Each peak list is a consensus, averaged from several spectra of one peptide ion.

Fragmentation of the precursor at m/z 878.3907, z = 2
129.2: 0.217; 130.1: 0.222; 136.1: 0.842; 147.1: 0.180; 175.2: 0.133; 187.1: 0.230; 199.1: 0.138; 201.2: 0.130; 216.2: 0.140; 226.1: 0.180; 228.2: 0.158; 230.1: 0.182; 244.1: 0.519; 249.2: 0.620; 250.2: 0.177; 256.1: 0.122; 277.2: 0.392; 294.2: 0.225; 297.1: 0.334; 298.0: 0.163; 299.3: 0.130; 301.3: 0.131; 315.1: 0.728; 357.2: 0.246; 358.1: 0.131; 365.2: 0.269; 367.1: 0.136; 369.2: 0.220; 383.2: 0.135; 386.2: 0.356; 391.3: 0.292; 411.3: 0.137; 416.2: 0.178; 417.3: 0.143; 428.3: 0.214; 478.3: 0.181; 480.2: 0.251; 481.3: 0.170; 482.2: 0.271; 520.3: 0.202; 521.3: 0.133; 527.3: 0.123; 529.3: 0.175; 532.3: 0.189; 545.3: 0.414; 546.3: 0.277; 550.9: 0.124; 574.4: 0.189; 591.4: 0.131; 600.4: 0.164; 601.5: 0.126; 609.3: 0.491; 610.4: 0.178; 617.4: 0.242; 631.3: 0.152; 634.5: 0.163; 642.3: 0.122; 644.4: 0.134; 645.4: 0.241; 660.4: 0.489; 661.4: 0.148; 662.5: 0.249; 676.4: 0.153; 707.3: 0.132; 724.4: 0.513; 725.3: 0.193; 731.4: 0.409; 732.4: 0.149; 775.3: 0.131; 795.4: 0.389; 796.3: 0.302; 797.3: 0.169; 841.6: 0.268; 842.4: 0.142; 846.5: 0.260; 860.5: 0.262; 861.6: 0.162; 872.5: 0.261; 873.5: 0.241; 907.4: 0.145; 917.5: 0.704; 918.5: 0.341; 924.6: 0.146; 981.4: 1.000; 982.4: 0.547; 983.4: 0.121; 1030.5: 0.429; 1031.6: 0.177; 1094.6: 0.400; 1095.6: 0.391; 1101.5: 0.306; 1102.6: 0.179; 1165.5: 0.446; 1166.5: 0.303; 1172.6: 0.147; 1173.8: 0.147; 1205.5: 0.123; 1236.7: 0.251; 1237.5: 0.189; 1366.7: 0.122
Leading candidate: YLNEAALGEAN[Deamidated]EDAM[Oxidation]K
How sure: almost certain
Monoisotopic mass: 1754.7669 Da | Explained intensity: 36% | Taxon: Zea mays
Peak identities: y9 at 981.4; a2 at 249.2; y9 iso1 at 982.4; y6 at 724.4; y5 at 609.3; y11 at 1165.5; y10 at 1094.6; b2 at 277.2; y7 at 795.4; y11 iso1 at 1166.5; b3 at 391.3; y3 at 365.2; y4 at 480.2; y12 at 1236.7; b6 at 662.5; b6-NH3 at 645.4; y2 at 294.2; y1-NH3 at 130.1; y1-H2O at 129.2; b4 at 520.3; y6 iso1 at 725.3; y12 iso1 at 1237.5; b5-NH3 at 574.4; y1 at 147.1; y5 iso1 at 610.4; y8-NH3 at 907.4; b6-H2O at 644.4; y6-NH3 at 707.3; b5 at 591.4

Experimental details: The specimen is from Zea mays. Precursor fragmentation: HCD. Expect fragment mass errors of up to 0.5 m/z.